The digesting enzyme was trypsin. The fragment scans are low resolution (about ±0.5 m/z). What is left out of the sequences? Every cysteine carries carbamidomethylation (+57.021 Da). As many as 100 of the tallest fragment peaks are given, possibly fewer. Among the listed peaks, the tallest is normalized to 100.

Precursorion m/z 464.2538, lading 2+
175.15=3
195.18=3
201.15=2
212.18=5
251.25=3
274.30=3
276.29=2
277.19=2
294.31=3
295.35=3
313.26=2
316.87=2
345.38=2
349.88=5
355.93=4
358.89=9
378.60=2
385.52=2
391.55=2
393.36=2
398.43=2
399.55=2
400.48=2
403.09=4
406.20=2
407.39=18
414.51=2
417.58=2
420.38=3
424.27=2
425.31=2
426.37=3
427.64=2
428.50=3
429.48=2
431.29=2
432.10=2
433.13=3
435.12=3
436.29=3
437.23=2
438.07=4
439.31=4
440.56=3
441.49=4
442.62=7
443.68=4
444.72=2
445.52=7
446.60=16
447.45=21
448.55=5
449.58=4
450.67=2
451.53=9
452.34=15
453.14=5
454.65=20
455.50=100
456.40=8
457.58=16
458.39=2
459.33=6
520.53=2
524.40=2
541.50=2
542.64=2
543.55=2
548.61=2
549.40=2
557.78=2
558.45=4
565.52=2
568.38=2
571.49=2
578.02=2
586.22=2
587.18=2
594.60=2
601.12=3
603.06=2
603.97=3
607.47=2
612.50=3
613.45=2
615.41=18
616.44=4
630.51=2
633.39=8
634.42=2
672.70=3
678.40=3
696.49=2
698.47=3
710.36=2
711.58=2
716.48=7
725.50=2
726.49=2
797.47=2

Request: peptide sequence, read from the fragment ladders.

The precursor has m/z 464.2538 and charge 2+, which gives a neutral mass of 926.493 Da.

From the C-terminus, the y series, with water plus one proton (19.018) as its origin:
y1 175.15: +156.13 = R
y2 274.30: +99.15 = V
y3 345.38: +71.08 = A
y4 459.33: +113.95 = N
y5 558.45: +99.12 = V
y6 615.41: +56.96 = G
y7 716.48: +101.07 = T
How far from the last y ion to MH+? 211.02 = a gap (could be N + P, in either order)

b ladder, starting at 1.007 for a proton, read from the N-terminus:
b2 212.18: +211.17 = a gap (could be N + P, in either order)
b3 313.26: +101.08 = T

Together the steps give [211.17]TGVNAVR, with each open stretch written as its mass.

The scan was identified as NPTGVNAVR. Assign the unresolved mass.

211.17 = NP (calculated 211.096)
The peptide's calculated mass is 926.493 Da.

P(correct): 0.99
Peak labels: 175.15 y1; 195.18 b2-NH3; 212.18 b2; 274.30 y2; 313.26 b3; 345.38 y3; 358.89 y7 2+; 407.39 y8 2+; 452.34 b5-NH3; 453.14 b5-NH3 isotope; 455.50 precursor-H2O 2+; 459.33 y4; 558.45 y5; 615.41 y6; 616.44 y6 isotope; 698.47 y7-H2O; 716.48 y7